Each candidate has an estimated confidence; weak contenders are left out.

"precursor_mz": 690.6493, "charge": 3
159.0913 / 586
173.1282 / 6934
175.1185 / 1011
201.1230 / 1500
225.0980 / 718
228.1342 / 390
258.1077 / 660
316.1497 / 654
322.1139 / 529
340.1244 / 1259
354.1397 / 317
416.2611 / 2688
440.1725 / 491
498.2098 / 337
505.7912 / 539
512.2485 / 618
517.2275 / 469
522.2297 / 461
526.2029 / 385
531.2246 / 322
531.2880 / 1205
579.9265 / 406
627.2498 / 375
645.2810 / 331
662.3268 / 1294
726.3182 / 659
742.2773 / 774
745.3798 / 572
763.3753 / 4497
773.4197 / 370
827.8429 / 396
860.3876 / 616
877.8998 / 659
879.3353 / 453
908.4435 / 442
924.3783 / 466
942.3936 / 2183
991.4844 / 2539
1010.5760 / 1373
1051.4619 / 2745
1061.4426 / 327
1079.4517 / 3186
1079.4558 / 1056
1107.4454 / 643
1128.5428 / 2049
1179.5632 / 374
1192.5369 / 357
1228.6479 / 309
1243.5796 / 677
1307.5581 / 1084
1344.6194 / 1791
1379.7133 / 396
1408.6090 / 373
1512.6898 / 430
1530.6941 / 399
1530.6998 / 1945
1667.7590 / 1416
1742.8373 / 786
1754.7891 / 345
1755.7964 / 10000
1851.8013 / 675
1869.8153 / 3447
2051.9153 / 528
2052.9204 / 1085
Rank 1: SIDSHWTDHIDTMDQLR - 99%
Modified residues: none
Formula: C87H132N26O31S
Calculated mass: 2068.9273 Da
Error: -0.6 ppm
Explained intensity: 66%
Cleavages seen: 14 of 16
Taxon: Staphylococcus aureus
Order not fixed by the main ion series: S1-I2, Q15-L16
Fragment ions: 159.0913 is immonium W | 173.1282 is a2 | 175.1185 is y1 | 201.1230 is b2 | 225.0980 is internal-SH | 316.1497 is b3 | 322.1139 is internal-DSH-H2O | 340.1244 is internal-DSH | 354.1397 is internal-TDH | 416.2611 is y3 | 522.2297 is b5-H2O | 526.2029 is internal-DSHW | 531.2246 is b9-H2O++ | 531.2880 is y4 | 645.2810 is b11-H2O++ | 662.3268 is y5 | 726.3182 is b6 | 763.3753 is y6 | 827.8429 is b14++ | 860.3876 is y7-H2O | 877.8998 is y14++ | 924.3783 is b8-H2O | 942.3936 is b8 | 991.4844 is y8 | 1051.4619 is a9 | 1061.4426 is b9-H2O | 1079.4558 is b9 | 1128.5428 is y9 | 1192.5369 is b10 | 1243.5796 is y10 | 1307.5581 is b11 | 1344.6194 is y11 | 1408.6090 is b12 | 1512.6898 is y12-H2O | 1530.6998 is y12 | 1667.7590 is y13 | 1754.7891 is y14 | 1851.8013 is y15-H2O | 1869.8153 is y15

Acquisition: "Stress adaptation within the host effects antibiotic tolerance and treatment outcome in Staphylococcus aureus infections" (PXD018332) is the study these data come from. Origin (species): Staphylococcus aureus. Sample conditions: extract: insoluble protein fraction, trypsin digest. Digestion was done with trypsin. Spectra were acquired on Q Exactive.